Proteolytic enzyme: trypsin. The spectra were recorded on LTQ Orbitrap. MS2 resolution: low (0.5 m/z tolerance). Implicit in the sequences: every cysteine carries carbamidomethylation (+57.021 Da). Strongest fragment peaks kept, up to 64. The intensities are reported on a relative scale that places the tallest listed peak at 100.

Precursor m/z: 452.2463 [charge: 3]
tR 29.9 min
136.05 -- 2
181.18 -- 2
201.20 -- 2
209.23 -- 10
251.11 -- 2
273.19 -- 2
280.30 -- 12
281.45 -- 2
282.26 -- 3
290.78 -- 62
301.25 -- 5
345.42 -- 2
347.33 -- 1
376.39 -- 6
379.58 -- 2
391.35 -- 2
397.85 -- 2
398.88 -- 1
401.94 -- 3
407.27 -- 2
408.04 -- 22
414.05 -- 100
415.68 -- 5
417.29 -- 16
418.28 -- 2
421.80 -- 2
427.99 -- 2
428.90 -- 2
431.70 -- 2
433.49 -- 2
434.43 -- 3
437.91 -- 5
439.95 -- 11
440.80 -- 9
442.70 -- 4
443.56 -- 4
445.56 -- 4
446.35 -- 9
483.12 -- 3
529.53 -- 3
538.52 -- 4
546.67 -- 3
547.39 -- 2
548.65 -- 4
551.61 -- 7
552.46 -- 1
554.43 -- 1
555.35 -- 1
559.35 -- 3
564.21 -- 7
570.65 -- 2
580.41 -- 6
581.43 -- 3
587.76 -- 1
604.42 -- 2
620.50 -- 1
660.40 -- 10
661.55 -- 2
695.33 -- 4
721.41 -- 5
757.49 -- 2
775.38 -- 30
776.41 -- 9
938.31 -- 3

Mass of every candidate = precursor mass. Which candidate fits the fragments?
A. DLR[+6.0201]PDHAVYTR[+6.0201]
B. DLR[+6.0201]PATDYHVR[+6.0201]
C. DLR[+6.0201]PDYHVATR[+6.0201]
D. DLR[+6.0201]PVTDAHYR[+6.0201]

B, namely DLR[+6.0201]PATDYHVR[+6.0201]. For the b and y ions, the match counts are 10 for A, 19 for B, 9 for C and 10 for D.

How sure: firm, 99%
Ion assignments: 201.20 = a2, 209.23 = y3(2+), 280.30 = y2 or b5(2+), 290.78 = y4(2+), 391.35 = b3, 408.04 = y10-18(3+), 414.05 = y10(3+), 417.29 = y3, 418.28 = y3 iso1, 434.43 = y7(2+), 446.35 = precursor-18(3+), 538.52 = b9(2+), 559.35 = b5, 580.41 = y4, 581.43 = y4 iso1, 660.40 = b6, 661.55 = b6 iso1, 695.33 = y5, 757.49 = b7-18, 775.38 = b7, 776.41 = b7 iso1